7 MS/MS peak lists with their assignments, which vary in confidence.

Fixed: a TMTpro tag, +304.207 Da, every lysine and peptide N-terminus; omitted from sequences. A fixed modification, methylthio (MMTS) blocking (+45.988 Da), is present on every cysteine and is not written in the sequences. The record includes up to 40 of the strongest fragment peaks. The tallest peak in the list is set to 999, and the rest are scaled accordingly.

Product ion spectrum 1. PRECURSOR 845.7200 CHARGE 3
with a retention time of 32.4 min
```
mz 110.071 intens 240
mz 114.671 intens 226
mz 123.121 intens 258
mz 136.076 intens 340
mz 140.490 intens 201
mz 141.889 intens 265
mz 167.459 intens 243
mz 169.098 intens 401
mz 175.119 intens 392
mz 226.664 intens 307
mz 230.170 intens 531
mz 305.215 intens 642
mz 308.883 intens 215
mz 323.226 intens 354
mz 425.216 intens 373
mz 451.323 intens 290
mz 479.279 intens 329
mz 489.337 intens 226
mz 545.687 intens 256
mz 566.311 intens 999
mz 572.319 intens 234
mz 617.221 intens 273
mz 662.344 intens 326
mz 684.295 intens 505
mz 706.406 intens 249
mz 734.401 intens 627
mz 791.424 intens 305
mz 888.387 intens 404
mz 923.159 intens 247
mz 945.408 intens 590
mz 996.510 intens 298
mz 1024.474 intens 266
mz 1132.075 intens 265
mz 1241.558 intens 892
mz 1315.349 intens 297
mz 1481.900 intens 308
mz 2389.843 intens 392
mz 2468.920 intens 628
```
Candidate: SSSPAGTEDSAPAQGGFGSDYSR
Certainty: high, 90%
Labelled peaks: Y immonium = 136.076, internal PA = 169.098, y1 = 175.119, cleaved tag = 305.215, y3 = 425.216, b2 = 479.279, b3 = 566.311, y6 = 684.295, a5 = 706.406, b5 = 734.401, b6 = 791.424, y8 = 888.387, y9 = 945.408, y12 = 1241.558

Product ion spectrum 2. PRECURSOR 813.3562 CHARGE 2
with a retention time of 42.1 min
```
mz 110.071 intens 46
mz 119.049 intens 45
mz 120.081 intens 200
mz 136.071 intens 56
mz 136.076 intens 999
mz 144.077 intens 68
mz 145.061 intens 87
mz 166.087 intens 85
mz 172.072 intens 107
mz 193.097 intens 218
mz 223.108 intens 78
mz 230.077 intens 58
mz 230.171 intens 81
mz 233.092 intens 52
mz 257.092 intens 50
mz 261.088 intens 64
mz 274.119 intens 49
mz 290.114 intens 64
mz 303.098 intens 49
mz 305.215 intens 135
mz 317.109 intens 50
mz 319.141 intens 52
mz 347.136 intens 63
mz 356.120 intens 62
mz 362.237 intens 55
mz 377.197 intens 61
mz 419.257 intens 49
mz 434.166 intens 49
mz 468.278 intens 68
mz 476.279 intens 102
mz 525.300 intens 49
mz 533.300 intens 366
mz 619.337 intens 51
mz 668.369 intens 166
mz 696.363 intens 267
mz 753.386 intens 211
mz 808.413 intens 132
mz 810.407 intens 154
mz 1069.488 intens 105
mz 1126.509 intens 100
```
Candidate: GGGGYGGSGDGYNGF
Certainty: very high, 99%
Labelled peaks: F immonium = 120.081, Y immonium = 136.076, internal NG-CO = 144.077, internal GS = 145.061, y1 = 166.087, internal NG = 172.072, y2 = 223.108, internal GDG = 230.077, cleaved tag = 305.215, internal GSGD = 317.109, y3-H2O = 319.141, b1 = 362.237, b2 = 419.257, b3 = 476.279, b4 = 533.300, a5 = 668.369, b5 = 696.363, b6 = 753.386, b7 = 810.407, b10 = 1069.488, b11 = 1126.509

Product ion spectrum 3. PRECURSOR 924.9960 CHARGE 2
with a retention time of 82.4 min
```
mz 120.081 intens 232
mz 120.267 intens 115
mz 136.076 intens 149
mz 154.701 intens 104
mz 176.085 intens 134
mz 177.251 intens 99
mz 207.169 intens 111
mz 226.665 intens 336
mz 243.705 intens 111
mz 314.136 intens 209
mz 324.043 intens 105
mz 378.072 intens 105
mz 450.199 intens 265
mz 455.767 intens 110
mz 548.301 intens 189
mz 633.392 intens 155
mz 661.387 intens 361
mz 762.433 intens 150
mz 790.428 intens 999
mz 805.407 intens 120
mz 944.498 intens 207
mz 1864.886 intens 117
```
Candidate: DAGIEPGPDTYLALL
Certainty: high, 85%
Labelled peaks: Y immonium = 136.076, internal PDT = 314.136, b3 = 548.301, a4 = 633.392, b4 = 661.387, a5 = 762.433, b5 = 790.428, b7 = 944.498

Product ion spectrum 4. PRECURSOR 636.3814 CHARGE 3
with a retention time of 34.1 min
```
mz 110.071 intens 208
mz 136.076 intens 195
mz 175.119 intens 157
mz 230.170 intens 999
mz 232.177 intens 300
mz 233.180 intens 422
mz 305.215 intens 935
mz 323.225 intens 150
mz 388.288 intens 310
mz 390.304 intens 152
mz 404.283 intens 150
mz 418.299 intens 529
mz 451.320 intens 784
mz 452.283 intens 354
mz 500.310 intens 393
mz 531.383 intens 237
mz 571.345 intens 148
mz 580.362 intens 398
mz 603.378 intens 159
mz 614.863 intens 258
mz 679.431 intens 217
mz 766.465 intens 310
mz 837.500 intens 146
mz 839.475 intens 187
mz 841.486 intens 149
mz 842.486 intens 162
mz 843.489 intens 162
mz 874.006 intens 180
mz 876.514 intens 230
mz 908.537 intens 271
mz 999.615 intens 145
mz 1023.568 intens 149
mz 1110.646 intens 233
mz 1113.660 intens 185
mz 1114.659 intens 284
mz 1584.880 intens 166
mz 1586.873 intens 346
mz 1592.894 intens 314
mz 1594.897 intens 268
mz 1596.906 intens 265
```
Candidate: FKDAASVEK
Certainty: very high, 99%
Labelled peaks: cleaved tag = 305.215, y1 = 451.320, b1 = 452.283, b3²⁺ = 500.310, b5²⁺ = 571.345, y2 = 580.362, b6²⁺ = 614.863, y3 = 679.431, y4 = 766.465, y5 = 837.500, y6 = 908.537, b3 = 999.615, y7 = 1023.568

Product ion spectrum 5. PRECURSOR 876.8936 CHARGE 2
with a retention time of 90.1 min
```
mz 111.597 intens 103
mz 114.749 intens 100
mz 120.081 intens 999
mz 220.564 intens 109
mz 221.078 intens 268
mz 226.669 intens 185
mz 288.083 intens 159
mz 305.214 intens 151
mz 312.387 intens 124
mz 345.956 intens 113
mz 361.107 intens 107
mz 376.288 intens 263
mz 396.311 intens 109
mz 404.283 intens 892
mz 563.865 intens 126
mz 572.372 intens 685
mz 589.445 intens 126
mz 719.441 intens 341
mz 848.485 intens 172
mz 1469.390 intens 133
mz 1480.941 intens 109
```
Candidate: VPAFEGDDGFCVF
Certainty: moderate, 75%
Labelled peaks: F immonium = 120.081, internal GDD = 288.083, cleaved tag = 305.214, a1 = 376.288, b1 = 404.283, b3 = 572.372, b4 = 719.441, b5 = 848.485

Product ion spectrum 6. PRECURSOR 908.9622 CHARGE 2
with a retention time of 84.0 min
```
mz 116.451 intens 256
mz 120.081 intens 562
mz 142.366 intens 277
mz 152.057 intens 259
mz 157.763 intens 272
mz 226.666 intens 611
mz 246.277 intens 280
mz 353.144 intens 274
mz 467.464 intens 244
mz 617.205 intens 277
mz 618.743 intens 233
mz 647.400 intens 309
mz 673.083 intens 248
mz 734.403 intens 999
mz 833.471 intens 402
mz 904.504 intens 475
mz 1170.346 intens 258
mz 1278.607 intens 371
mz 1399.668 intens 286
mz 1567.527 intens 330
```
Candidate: SLGGDVASDGDFLIF
Certainty: high, 90%
Labelled peaks: F immonium = 120.081, b5 = 734.403, b6 = 833.471, b7 = 904.504, b11 = 1278.607

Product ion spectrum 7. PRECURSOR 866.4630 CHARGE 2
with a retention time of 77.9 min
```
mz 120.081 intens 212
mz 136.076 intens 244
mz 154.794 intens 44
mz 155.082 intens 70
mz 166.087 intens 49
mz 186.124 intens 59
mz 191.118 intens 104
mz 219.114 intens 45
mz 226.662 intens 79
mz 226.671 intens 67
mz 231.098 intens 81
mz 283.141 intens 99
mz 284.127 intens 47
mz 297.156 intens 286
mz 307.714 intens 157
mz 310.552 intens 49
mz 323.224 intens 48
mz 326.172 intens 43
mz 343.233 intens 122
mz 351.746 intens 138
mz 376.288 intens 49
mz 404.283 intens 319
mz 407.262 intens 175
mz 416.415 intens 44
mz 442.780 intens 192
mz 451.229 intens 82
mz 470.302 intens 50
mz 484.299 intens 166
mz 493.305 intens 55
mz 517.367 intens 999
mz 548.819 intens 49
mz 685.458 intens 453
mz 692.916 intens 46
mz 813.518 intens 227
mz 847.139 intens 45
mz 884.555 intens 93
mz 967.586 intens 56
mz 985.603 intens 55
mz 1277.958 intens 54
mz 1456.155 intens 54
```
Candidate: VLPAQATEYAFAF
Certainty: very high, 99%
Labelled peaks: F immonium = 120.081, Y immonium = 136.076, y1 = 166.087, y2-H2O = 219.114, internal TE = 231.098, internal PAQ = 297.156, a1 = 376.288, b1 = 404.283, b2 = 517.367, b4 = 685.458, b5 = 813.518, b6 = 884.555, b7-H2O = 967.586, b7 = 985.603

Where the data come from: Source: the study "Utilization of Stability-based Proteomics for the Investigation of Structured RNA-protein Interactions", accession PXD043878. Organism(s): Homo sapiens. Conditions of this sample: strain: LNCaP; material: nuclear lysate. The protein sample was treated with trypsin for digestion. Mass spectrometer Orbitrap Exploris 480, fragmentation HCD.